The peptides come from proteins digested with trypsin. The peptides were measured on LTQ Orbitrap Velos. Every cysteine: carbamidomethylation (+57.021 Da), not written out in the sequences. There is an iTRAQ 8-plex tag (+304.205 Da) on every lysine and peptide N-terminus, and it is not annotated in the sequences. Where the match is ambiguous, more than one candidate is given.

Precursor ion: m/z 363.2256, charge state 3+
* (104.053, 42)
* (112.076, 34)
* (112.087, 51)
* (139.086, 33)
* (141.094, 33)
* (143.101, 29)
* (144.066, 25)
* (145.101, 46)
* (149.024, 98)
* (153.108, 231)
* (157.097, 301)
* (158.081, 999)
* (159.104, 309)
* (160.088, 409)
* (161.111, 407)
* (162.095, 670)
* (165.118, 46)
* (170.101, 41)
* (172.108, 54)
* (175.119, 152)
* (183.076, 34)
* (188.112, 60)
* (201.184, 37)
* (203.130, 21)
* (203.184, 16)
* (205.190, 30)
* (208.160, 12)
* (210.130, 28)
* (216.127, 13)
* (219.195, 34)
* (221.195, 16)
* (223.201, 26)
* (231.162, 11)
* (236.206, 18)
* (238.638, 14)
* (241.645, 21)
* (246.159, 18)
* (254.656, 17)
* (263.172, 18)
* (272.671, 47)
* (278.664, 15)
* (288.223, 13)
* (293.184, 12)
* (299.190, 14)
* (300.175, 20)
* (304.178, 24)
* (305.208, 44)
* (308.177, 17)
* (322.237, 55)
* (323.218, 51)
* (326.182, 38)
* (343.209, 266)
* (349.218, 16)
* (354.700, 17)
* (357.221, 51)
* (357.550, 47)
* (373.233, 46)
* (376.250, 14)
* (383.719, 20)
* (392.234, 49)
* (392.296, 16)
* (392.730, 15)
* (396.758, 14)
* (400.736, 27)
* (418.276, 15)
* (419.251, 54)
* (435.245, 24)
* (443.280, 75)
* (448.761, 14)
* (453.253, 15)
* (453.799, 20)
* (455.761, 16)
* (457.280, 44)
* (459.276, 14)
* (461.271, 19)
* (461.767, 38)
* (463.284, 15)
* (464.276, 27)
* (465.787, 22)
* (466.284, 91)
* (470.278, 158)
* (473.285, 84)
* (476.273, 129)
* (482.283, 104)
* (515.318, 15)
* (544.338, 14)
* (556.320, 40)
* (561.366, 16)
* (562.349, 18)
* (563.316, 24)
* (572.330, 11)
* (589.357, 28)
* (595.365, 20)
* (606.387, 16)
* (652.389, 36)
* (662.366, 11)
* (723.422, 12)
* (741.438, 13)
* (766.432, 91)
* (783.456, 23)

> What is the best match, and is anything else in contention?
NGLRPAR
Confidence in the match: almost certain, 99%

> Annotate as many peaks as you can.
343.209 y3, 175.119 y1, 476.273 b2, 482.283 y4-17, 419.251 b1, 172.108 y3^2, 357.221 prec-18^3, 112.087 imm(R-17), 357.550 prec-17^3, 373.233 b4^2, 457.280 b6^2, 326.182 y3-17, 652.389 y6-17, 589.357 b3, 241.645 y4-17^2, 595.365 y5-17, 246.159 y2, 561.366 a3, 448.761 b6-17^2, 544.338 prec^2, 572.330 b3-17